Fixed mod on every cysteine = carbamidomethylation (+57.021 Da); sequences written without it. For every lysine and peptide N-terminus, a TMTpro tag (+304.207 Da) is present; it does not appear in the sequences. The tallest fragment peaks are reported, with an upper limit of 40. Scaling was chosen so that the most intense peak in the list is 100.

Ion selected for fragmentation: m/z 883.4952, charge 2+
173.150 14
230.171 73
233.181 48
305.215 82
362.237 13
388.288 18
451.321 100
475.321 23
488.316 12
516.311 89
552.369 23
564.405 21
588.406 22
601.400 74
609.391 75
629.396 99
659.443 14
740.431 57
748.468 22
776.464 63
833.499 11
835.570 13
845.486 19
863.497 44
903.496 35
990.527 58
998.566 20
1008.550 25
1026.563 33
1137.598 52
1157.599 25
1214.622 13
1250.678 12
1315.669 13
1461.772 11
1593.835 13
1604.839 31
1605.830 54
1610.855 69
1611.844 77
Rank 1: PNIFSYMGTK
Posterior probability: 0.99
Mods: only the fixed ones | Precursor mass error: +1.6 ppm | Intensity explained: 67% | Bonds covered: 8 of 9 | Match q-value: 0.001 | Protein: Pseudouridylate synthase 7 homolog (PUS7, Q96PZ0) | Residues: 284-293 | Species: Homo sapiens | Residues the ladder does not order: P1-N2
Matched peaks: 305.215 [cleaved tag], 451.321 [y1], 488.316 [a2], 516.311 [b2], 552.369 [y2], 601.400 [a3], 609.391 [y3], 629.396 [b3], 740.431 [y4], 748.468 [a4], 776.464 [b4], 845.486 [b5-H2O], 863.497 [b5], 903.496 [y5], 990.527 [y6], 998.566 [a6], 1008.550 [b6-H2O], 1026.563 [b6], 1137.598 [y7], 1157.599 [b7], 1214.622 [b8], 1250.678 [y8], 1315.669 [b9]

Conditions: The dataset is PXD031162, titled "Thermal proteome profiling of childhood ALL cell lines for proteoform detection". The biological material was derived from Homo sapiens. Sample details: material: cells; health: childhood B cell precursor acute lymphoblastic leukemia; extract: soluble protein after heat treatment; fraction: 56. Proteolytic enzyme: trypsin. Data were collected with HCD fragmentation on Q Exactive HF.